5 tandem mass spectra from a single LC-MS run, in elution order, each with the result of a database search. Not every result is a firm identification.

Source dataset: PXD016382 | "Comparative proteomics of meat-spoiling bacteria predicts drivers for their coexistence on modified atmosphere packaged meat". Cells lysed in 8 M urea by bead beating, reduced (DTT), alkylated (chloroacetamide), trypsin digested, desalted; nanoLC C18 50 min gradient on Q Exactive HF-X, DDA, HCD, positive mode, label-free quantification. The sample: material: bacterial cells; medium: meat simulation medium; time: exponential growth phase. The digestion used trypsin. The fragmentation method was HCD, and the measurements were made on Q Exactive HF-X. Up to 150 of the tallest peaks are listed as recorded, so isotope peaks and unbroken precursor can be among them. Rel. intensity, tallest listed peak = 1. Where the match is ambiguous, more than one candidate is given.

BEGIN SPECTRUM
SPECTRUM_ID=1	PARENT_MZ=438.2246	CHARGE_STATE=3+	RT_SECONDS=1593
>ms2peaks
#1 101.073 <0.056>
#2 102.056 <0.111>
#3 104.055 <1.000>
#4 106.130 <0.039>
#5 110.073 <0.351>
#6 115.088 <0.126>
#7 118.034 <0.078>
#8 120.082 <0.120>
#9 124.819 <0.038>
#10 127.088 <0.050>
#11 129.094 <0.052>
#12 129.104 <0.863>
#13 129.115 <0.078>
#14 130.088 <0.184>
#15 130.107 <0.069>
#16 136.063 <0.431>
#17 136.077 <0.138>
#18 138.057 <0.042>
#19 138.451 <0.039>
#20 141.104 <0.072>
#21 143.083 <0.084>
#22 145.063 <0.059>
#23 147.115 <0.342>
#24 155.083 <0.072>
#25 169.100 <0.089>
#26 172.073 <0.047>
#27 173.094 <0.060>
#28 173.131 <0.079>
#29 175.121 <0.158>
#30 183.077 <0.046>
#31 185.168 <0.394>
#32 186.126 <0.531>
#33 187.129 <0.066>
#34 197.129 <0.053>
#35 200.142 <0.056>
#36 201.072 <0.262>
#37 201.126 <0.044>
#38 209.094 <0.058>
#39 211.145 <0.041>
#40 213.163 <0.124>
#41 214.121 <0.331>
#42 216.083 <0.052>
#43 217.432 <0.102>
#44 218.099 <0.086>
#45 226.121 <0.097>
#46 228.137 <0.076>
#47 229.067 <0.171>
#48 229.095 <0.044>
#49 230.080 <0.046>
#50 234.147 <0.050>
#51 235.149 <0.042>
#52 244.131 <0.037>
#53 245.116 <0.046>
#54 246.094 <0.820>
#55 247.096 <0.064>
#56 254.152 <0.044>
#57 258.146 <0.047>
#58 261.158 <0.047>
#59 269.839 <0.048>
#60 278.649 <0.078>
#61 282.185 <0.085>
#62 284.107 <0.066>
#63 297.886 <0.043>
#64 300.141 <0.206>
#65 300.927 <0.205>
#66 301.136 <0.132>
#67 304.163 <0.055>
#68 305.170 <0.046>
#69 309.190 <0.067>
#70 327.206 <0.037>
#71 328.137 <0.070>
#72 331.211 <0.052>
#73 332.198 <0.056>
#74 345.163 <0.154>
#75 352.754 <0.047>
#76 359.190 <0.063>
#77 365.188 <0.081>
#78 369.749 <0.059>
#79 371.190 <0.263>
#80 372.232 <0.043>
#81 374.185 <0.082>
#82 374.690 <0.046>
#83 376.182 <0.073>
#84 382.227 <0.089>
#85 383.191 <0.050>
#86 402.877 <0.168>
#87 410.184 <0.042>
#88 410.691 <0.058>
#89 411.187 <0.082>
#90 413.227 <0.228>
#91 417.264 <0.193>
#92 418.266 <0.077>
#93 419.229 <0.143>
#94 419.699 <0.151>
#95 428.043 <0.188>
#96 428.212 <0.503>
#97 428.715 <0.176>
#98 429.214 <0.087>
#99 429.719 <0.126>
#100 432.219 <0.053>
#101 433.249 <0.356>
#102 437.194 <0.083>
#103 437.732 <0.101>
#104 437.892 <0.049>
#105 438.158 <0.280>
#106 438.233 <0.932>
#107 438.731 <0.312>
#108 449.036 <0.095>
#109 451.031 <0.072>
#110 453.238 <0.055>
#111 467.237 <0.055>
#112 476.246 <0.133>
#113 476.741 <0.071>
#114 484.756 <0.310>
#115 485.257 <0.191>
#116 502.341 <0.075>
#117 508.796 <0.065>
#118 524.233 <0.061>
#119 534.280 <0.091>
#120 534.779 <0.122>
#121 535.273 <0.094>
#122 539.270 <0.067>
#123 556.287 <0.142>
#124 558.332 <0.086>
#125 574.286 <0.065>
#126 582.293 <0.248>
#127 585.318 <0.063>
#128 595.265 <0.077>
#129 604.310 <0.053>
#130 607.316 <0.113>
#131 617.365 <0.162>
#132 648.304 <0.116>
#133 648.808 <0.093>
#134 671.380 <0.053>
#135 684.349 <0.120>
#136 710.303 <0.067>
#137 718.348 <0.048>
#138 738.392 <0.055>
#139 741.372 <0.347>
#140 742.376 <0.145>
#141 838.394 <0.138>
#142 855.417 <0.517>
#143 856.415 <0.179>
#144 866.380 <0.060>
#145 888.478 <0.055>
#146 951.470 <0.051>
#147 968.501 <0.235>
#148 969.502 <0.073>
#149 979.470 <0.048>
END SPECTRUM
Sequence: MNVINGGAHSANK - 99%
Mods: none; Elemental formula: C53H89N19O18S; Calculated monoisotopic mass: 1311.6354 Da
Fragment matches:
104.055	M immonium
110.073	H immonium
129.104	y1-H2O
130.088	y1-NH3
130.107	y1-H2O iso1
147.115	y1
172.073	int(NG)
185.168	int(VI-CO)
186.126	int(NV-CO)
187.129	int(NV-CO) iso1
200.142	int(IN-CO)
213.163	int(VI)
214.121	int(NV)
218.099	a2
228.137	int(IN)
229.067	b2-NH3
229.095	int(NGG)
244.131	y2-NH3
246.094	b2
247.096	b2 iso1
261.158	y2
278.649	y5 2+
327.206	int(NVI)
328.137	b3-NH3
332.198	y3
345.163	b3
371.190	y8 2+
410.184	int(HSAN)
419.229	y4
419.699	y9-NH3 2+
428.212	y9 2+
428.715	y9 2+ iso1
429.214	y9 2+ iso2
432.219	parent-H2O 3+
476.246	y10-NH3 2+
484.756	y10 2+
485.257	y10 2+ iso1
556.287	y5
684.349	y7
741.372	y8
742.376	y8 iso1
838.394	y9-NH3
855.417	y9
856.415	y9 iso1
951.470	y10-NH3
968.501	y10
969.502	y10 iso1

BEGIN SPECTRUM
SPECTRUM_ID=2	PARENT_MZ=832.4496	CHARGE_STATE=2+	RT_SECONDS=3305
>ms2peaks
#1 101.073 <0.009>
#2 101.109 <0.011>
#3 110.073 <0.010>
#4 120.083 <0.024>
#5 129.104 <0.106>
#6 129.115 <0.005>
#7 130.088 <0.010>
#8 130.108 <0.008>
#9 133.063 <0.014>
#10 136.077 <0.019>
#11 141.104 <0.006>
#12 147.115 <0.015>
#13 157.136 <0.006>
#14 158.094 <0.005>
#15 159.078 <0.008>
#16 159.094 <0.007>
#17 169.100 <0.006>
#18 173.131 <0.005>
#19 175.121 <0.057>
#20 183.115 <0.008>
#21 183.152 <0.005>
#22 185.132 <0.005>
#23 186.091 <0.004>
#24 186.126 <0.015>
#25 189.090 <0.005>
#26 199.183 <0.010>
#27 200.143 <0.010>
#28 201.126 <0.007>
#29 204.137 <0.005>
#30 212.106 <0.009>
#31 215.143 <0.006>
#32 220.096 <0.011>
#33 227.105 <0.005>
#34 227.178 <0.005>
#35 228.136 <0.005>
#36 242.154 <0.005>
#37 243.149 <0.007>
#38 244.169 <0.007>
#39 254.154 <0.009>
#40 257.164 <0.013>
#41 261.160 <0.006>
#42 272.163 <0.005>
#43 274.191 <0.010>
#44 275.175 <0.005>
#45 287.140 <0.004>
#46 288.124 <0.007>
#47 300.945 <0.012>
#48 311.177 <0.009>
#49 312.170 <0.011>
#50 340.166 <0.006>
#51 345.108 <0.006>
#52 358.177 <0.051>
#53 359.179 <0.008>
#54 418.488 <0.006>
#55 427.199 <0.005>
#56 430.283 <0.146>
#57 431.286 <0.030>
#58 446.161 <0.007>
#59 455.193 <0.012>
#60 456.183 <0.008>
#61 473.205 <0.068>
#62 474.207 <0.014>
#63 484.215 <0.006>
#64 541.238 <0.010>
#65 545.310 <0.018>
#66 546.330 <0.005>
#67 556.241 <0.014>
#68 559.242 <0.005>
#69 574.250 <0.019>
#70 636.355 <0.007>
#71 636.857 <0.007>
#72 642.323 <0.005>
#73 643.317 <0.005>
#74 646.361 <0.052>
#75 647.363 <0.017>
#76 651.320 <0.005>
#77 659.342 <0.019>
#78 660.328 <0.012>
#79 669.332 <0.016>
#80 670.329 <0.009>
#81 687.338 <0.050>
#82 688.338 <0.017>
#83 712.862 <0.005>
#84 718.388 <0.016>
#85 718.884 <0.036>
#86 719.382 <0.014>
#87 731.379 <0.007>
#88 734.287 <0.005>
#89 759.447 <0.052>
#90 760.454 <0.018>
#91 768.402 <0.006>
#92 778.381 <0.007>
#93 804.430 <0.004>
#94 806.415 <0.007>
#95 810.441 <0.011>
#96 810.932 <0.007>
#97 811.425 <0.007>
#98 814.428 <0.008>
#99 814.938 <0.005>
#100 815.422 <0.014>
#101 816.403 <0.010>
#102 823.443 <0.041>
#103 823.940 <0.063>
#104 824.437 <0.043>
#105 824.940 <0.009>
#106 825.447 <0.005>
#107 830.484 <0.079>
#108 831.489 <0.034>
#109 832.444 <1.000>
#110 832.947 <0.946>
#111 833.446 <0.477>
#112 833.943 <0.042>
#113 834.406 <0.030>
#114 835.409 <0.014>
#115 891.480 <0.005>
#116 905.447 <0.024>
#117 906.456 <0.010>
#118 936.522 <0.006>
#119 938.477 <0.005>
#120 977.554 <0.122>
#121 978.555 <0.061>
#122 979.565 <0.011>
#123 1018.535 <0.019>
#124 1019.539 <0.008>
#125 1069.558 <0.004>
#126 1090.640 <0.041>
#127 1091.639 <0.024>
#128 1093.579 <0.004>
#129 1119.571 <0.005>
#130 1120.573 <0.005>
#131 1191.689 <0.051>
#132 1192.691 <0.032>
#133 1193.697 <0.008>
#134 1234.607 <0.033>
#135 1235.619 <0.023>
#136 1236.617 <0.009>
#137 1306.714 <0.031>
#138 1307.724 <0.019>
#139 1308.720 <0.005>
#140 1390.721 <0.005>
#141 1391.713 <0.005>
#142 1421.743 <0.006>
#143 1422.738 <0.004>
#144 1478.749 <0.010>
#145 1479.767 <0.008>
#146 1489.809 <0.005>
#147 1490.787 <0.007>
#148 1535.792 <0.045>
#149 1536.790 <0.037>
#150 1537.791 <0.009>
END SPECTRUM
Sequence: KGGDDTLFALTN[Deamidated]GVVR - 99%
Mods: deamidation on N12; Elemental formula: C72H118N20O25; Calculated monoisotopic mass: 1662.8577 Da
Fragment matches:
101.109	a1
120.083	F immonium
129.115	R immonium
157.136	int(AL-CO)
158.094	y1-NH3
169.100	b2-NH3
175.121	y1
185.132	int(AL)
186.126	b2
215.143	int(TL)
243.149	b3
257.164	y2-NH3
274.191	y2
340.166	b4-H2O
345.108	int(GGDD)
358.177	b4
359.179	b4 iso1
430.283	y4
431.286	y4 iso1
455.193	b5-H2O
456.183	b5-NH3
473.205	b5
474.207	b5 iso1
545.310	y5
556.241	b6-H2O
574.250	b6
646.361	y6
647.363	y6 iso1
659.342	a7
669.332	b7-H2O
670.329	b7-H2O iso1
687.338	b7
688.338	b7 iso1
731.379	y14-NH3 2+
759.447	y7
760.454	y7 iso1
768.402	y15 2+
806.415	a8
816.403	b8-H2O
823.443	parent-H2O 2+
823.940	parent-NH3 2+
824.437	parent-NH3 2+ iso1
824.940	parent-NH3 2+ iso2
825.447	parent-NH3 2+ iso3
830.484	y8
831.489	y8 iso1
832.444	parent 2+
832.947	parent 2+ iso1
833.446	parent 2+ iso2
833.943	parent 2+ iso3
834.406	b8
835.409	b8 iso1
905.447	b9
906.456	b9 iso1
977.554	y9
978.555	y9 iso1
979.565	y9 iso2
1018.535	b10
1019.539	b10 iso1
1090.640	y10
1091.639	y10 iso1
1191.689	y11
1192.691	y11 iso1
1193.697	y11 iso2
1234.607	b12
1235.619	b12 iso1
1236.617	b12 iso2
1306.714	y12
1307.724	y12 iso1
1308.720	y12 iso2
1421.743	y13
1422.738	y13 iso1
1535.792	y15
1536.790	y15 iso1
1537.791	y15 iso2

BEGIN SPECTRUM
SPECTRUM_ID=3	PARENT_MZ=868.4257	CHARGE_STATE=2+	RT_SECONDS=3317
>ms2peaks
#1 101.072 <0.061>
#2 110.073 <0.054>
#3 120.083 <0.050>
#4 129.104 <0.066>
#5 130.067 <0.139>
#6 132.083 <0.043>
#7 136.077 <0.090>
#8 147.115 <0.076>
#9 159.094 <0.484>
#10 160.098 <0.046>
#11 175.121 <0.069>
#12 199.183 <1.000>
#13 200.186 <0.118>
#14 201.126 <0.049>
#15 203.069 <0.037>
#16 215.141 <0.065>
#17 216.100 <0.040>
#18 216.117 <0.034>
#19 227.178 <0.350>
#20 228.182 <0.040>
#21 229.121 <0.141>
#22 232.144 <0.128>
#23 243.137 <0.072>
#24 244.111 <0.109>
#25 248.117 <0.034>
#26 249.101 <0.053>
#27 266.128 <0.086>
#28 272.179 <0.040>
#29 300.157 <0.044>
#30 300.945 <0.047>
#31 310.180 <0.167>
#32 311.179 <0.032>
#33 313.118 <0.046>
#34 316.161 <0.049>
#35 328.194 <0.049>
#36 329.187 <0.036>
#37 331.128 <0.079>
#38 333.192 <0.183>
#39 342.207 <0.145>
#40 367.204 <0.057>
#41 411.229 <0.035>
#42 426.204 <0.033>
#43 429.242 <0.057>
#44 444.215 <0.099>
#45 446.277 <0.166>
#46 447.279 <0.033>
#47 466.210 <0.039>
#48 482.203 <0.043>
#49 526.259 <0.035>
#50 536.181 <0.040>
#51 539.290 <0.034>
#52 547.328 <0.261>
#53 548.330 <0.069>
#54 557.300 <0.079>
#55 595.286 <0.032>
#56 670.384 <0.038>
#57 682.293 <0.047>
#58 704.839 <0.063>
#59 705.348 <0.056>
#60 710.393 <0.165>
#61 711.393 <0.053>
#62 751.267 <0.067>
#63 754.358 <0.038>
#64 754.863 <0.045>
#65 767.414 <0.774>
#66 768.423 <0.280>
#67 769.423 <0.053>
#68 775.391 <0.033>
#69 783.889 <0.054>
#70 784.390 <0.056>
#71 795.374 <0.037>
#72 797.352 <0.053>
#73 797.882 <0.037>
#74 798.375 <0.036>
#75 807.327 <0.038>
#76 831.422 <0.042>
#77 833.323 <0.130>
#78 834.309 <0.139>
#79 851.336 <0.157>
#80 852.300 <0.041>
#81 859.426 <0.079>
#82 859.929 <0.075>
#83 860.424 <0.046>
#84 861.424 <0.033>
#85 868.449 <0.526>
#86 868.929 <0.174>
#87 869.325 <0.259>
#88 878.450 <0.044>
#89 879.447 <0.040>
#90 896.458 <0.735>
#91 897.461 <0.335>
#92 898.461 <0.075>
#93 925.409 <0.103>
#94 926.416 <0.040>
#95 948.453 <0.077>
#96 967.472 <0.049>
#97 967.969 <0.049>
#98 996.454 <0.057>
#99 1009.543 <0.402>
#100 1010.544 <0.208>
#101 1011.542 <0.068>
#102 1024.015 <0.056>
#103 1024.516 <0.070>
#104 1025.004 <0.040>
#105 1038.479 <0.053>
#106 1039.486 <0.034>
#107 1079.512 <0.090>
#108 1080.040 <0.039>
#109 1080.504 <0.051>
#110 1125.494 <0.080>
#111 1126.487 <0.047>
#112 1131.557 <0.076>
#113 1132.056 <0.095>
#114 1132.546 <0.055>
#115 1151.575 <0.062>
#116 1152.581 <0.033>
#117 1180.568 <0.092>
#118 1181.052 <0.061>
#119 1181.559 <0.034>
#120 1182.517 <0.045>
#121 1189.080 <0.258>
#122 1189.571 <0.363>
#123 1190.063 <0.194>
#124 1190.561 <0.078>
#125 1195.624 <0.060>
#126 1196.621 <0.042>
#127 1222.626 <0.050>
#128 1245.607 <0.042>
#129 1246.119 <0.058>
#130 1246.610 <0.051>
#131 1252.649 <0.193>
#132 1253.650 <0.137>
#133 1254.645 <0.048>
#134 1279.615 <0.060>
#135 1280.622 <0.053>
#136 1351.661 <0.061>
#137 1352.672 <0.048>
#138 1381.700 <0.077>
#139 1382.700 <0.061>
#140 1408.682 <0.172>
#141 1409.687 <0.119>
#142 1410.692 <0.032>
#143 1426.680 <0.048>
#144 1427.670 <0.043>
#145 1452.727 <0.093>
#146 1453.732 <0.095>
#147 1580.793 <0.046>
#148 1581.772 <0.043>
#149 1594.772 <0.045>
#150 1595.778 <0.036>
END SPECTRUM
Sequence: LDVESLMSH[Carbamidomethyl]ELDYK - 30%
Fragment matches:
110.073	H immonium
129.104	y1-H2O
136.077	Y immonium
147.115	y1
201.126	a2
229.121	b2
310.180	y2
328.194	b3
526.259	b5-H2O
704.839	y11 2+
795.374	b13 2+
859.426	parent-H2O 2+
859.929	parent-H2O 2+ iso1
860.424	parent-H2O 2+ iso2
948.453	y7
1279.615	y10
1280.622	y10 iso1
1426.680	b12

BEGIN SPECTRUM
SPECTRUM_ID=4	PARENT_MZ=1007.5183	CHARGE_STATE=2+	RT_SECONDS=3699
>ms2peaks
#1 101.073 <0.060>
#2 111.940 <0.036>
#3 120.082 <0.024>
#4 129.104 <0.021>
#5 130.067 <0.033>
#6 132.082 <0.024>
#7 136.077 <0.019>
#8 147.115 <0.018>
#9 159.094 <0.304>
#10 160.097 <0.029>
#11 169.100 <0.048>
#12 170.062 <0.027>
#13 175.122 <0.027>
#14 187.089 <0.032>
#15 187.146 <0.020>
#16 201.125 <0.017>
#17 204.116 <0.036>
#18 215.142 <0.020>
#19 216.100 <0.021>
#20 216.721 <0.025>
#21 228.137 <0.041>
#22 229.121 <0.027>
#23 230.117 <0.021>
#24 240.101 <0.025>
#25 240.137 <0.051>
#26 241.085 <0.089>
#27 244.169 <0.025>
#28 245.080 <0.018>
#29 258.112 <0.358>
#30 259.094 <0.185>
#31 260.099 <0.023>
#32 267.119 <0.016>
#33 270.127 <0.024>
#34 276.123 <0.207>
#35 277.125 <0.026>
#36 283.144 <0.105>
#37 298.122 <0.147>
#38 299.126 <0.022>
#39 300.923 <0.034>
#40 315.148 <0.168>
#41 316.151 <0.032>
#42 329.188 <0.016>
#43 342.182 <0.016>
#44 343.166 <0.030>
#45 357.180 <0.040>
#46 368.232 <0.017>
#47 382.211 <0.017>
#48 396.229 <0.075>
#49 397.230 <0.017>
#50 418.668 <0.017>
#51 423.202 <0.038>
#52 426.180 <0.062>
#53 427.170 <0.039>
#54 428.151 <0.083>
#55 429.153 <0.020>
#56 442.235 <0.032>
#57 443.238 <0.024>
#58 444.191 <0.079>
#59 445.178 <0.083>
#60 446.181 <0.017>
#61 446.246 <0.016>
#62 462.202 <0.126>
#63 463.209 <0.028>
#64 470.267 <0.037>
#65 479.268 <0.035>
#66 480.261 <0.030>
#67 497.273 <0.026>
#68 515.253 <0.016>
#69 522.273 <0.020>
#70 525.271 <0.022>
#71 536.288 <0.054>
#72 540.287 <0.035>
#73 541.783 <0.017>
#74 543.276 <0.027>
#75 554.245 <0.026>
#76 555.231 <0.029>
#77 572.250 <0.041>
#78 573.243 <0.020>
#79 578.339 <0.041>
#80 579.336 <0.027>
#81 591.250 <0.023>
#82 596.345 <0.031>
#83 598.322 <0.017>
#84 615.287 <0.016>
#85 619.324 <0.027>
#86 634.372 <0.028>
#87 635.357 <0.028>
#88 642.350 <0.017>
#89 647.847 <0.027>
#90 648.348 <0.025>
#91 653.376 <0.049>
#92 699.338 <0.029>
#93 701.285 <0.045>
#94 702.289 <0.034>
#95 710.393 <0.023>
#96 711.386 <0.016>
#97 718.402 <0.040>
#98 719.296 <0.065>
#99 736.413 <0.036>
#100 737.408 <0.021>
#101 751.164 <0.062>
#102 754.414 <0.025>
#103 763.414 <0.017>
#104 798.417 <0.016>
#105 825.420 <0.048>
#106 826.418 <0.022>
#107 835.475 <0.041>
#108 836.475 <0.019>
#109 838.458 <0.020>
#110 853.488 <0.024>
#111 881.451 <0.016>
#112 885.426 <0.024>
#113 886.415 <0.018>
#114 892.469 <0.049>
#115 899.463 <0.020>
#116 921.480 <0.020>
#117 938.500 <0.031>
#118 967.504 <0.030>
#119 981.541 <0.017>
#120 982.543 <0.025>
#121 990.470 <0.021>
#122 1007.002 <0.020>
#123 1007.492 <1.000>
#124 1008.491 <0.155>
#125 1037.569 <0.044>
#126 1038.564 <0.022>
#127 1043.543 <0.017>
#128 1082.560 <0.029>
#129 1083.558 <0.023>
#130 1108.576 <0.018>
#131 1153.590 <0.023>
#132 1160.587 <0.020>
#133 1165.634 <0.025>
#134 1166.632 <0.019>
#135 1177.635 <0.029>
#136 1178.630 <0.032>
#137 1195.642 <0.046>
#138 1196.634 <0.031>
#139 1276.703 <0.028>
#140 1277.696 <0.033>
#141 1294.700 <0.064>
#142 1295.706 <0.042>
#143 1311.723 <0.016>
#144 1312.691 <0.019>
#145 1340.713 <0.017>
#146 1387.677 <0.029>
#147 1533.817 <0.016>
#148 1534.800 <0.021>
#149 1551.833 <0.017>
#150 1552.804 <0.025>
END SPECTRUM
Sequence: VSAPGQLTVNDLVQEWQE with an M+1 precursor - 99%
Mods: none; Elemental formula: C88H137N23O31; Calculated monoisotopic mass: 2011.9851 Da; Protein: 3-dehydroquinate dehydratase (C122C_0605, A0ABM9V0M5); Position in protein: 279-296
Fragment matches:
101.073	Q immonium
159.094	W immonium
160.097	W immonium iso1
169.100	b2-H2O
187.146	int(LT-CO)
201.125	int(TV)
215.142	int(LT)
228.137	int(VQ)
229.121	int(DL)
240.137	b3-H2O
258.112	y2-H2O
259.094	y2-NH3
260.099	y2-NH3 iso1
276.123	y2
277.125	y2 iso1
283.144	int(PGQ)
315.148	int(WQ)
316.151	int(WQ) iso1
343.166	int(NDL)
357.180	int(VQE)
396.229	int(PGQL)
397.230	int(PGQL) iso1
442.235	int(VNDL)
444.191	y3-H2O
445.178	y3-NH3
446.181	y3-NH3 iso1
462.202	y3
463.209	y3 iso1
470.267	int(LVQE)
497.273	int(PGQLT)
522.273	b6-H2O
540.287	b6
572.250	int(QEWQ)
573.243	y4-H2O
591.250	y4
596.345	int(PGQLTV)
635.357	b7-H2O
653.376	b7
701.285	y5-H2O
702.289	y5-H2O iso1
719.296	y5
736.413	b8-H2O
754.414	b8
835.475	b9-H2O
836.475	b9-H2O iso1
853.488	b9
967.504	b10
1007.002	parent 2+
1082.560	b11
1083.558	b11 iso1
1177.635	b12-H2O
1178.630	b12-NH3
1195.642	b12
1276.703	b13-H2O
1277.696	b13-NH3
1294.700	b13
1295.706	b13 iso1
1533.817	b15-H2O
1534.800	b15-NH3
1551.833	b15

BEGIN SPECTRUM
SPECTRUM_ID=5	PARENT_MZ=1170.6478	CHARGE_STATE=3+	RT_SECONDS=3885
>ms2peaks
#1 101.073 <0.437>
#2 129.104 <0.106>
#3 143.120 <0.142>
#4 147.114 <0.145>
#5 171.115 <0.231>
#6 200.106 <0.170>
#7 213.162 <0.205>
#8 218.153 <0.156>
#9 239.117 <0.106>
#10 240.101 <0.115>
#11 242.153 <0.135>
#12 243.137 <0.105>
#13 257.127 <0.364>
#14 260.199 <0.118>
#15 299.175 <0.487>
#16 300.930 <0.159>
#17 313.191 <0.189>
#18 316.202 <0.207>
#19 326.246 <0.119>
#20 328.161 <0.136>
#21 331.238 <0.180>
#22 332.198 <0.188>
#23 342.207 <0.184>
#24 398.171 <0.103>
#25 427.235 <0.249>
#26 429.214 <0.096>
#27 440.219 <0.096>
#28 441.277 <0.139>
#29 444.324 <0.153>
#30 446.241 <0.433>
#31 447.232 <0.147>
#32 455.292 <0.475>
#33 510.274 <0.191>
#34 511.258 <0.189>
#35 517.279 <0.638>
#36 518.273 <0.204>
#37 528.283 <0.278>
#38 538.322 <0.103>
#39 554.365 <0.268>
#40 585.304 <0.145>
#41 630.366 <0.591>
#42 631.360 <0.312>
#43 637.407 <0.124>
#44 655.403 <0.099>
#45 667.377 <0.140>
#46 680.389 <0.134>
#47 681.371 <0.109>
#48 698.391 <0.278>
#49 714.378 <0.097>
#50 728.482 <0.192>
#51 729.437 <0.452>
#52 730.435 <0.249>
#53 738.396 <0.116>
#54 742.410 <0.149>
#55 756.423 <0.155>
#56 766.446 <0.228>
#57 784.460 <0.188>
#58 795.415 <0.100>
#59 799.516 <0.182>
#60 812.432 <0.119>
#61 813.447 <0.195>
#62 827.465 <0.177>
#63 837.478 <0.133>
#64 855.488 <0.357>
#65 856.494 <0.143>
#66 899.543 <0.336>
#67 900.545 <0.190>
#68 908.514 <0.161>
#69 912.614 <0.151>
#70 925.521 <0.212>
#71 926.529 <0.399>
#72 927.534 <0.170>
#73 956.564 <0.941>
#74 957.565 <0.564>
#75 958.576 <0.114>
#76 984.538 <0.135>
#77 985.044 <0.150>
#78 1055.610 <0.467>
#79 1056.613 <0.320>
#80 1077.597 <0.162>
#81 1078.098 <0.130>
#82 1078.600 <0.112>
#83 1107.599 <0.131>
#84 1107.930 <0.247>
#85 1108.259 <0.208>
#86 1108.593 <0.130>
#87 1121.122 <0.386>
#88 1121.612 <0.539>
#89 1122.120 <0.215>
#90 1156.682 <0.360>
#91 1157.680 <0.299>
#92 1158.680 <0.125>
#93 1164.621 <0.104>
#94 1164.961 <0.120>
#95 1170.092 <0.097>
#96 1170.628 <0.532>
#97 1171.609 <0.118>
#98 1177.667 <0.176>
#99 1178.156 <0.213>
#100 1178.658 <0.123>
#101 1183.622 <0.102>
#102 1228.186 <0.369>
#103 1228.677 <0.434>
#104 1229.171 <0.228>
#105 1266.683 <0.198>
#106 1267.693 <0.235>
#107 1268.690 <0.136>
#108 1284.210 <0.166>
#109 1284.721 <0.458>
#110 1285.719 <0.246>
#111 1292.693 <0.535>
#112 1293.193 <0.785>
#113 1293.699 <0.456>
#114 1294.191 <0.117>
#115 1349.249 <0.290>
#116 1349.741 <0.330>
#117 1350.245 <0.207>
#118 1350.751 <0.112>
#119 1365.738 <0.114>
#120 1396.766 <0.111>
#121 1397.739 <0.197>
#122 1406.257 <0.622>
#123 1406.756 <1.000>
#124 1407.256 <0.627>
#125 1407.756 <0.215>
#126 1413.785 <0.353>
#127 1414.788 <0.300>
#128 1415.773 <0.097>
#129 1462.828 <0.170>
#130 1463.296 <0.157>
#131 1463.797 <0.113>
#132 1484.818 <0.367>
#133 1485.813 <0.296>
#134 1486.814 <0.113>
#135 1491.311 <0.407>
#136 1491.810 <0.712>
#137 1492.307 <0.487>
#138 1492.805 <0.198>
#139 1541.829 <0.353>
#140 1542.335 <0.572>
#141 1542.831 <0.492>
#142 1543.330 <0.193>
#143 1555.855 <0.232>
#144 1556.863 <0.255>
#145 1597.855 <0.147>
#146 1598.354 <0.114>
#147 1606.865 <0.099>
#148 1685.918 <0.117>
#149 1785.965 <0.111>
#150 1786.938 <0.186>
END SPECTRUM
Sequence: VAQQTGINIETLSSINDLSNHDFVLAGQVLALK with an M+1 precursor - 45%; else VAQQTGINIETLSSVNDLSNHDFLLAGQVLALK with an M+1 precursor - 45%
More than one peptide fits the precursor and some of the fragments.
Fragment matches (first sequence):
101.073	Q immonium
129.104	y1-H2O
143.120	a2
147.114	y1
171.115	b2
242.153	int(LAG)
257.127	int(AGQ)
260.199	y2
299.175	b3
331.238	y3
427.235	b4
429.214	int(AQQT)
444.324	y4
510.274	b5-H2O
511.258	b5-NH3
528.283	b5
585.304	b6
680.389	b7-H2O
681.371	b7-NH3
698.391	b7
728.482	y7
795.415	b8-NH3
799.516	y8
812.432	b8
912.614	y9
925.521	b9
926.529	b9 iso1
927.534	b9 iso2
1077.597	y20 2+
1078.098	y20 2+ iso1
1078.600	y20 2+ iso2
1121.122	y21 2+
1164.621	parent-NH3 3+
1164.961	parent-NH3 3+ iso1
1177.667	y22 2+
1228.186	y23 2+
1228.677	y23 2+ iso1
1229.171	y23 2+ iso2
1284.210	y24-NH3 2+
1284.721	y24-NH3 2+ iso1
1292.693	y24 2+
1293.193	y24 2+ iso1
1293.699	y24 2+ iso2
1294.191	y24 2+ iso3
1349.249	y25 2+
1349.741	y25 2+ iso1
1350.245	y25 2+ iso2
1350.751	y25 2+ iso3
1397.739	y26-NH3 2+
1406.257	y26 2+
1406.756	y26 2+ iso1
1407.256	y26 2+ iso2
1407.756	y26 2+ iso3
1462.828	y27 2+
1491.311	y28 2+
1491.810	y28 2+ iso1
1492.307	y28 2+ iso2
1492.805	y28 2+ iso3
1541.829	y29 2+
1542.335	y29 2+ iso1
1542.831	y29 2+ iso2
1543.330	y29 2+ iso3
1555.855	b15
1556.863	b15 iso1